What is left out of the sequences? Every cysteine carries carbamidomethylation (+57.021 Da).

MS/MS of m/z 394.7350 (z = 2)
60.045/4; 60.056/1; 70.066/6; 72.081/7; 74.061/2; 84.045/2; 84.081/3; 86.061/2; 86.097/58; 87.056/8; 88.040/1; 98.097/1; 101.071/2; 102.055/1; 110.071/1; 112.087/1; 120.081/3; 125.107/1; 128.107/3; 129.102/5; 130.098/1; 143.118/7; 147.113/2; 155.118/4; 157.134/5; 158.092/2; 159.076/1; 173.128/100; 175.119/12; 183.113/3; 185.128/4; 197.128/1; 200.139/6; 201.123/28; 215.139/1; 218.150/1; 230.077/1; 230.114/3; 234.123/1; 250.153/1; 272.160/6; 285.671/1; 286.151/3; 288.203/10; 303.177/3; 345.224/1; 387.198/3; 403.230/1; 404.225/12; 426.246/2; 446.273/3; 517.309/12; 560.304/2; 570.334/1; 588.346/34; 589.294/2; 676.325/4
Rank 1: SLALTQR - 98%
Modified residues: none
Elemental formula: C33H61N11O11
Monoisotopic mass: 787.4552 Da
Matched intensity: 76%
Bonds covered: 5 of 6
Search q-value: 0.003
Protein match: Collagen alpha-3(VI) chain (COL6A3, P12111)
Residues: 1763-1769
Residues whose order the peaks leave open: S1-L2
Interpreted peaks:
60.045/4 [a1+]; 60.056/1 [?]; 70.066/6 [?]; 72.081/7 [?]; 74.061/2 [imm(T)]; 84.045/2 [imm(Q-NH3)]; 84.081/3 [?]; 86.061/2 [?]; 86.097/58 [imm(L/I)]; 87.056/8 [?]; 88.040/1 [?]; 98.097/1 [?]; 101.071/2 [imm(Q)]; 102.055/1 [?]; 110.071/1 [?]; 112.087/1 [imm(R-NH3)]; 120.081/3 [?]; 125.107/1 [?]; 128.107/3 [?]; 129.102/5 [?]; 130.098/1 [?]; 143.118/7 [?]; 147.113/2 [?]; 155.118/4 [?]; 157.134/5 [int. LA-CO]; 158.092/2 [y1-NH3+]; 159.076/1 [?]; 173.128/100 [a2+]; 175.119/12 [y1+]; 183.113/3 [b2-H2O+]; 185.128/4 [int. LA]; 197.128/1 [int. LT-H2O]; 200.139/6 [?]; 201.123/28 [b2+]; 215.139/1 [int. LT]; 218.150/1 [?]; 230.077/1 [?]; 230.114/3 [int. TQ]; 234.123/1 [?]; 250.153/1 [y4-H2O++]; 272.160/6 [b3+]; 285.671/1 [y5-H2O++]; 286.151/3 [y2-NH3+]; 288.203/10 [?]; 303.177/3 [y2+]; 345.224/1 [?]; 387.198/3 [y3-NH3+]; 403.230/1 [?]; 404.225/12 [y3+]; 426.246/2 [?]; 446.273/3 [?]; 517.309/12 [y4+]; 560.304/2 [?]; 570.334/1 [y5-H2O+]; 588.346/34 [y5+]; 589.294/2 [?]; 676.325/4 [?]

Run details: The sample was prepared from Homo sapiens. Sample details: material: normal distant gastric mucosa ECM (decellularized); clinical group: gastric adenocarcinoma patient. The protease here was trypsin. Instrument: Q Exactive; fragmentation: HCD.